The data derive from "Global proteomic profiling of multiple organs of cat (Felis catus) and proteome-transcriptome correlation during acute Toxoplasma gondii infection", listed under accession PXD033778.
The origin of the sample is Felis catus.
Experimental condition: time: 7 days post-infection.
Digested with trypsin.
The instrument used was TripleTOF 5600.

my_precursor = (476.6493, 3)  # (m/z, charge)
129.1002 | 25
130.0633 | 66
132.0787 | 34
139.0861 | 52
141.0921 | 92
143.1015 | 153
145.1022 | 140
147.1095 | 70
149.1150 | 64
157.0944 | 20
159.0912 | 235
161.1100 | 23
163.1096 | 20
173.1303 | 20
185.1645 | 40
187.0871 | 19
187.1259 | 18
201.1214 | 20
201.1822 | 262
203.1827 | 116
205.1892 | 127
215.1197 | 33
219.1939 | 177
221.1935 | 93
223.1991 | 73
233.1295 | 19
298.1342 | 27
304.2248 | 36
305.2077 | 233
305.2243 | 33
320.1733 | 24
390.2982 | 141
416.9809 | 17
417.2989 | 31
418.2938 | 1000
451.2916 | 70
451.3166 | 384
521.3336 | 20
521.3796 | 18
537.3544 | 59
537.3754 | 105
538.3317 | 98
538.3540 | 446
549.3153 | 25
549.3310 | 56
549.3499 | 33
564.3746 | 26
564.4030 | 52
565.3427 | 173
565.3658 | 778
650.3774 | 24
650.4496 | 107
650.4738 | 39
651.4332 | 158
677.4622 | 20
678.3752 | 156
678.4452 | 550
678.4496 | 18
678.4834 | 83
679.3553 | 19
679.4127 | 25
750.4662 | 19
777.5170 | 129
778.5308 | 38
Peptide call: (itraq8)-IFLVISK(itraq8)
Conf.: confident
Precursor mass error: -7.9 ppm
Intensity explained: 45%
Backbone bonds with an ion: 6 of 6
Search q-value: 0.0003
Precursor neutral mass: 1426.926 Da
Residues whose order the peaks leave open: none
What each peak is:
451.3166  y1
538.3540  y2
651.4332  y3
418.2938  b1
565.3658  b2
678.4496  b3
777.5170  b4
390.2982  a1
537.3754  a2
650.4496  a3
173.1303  IS-CO internal
201.1214  IS internal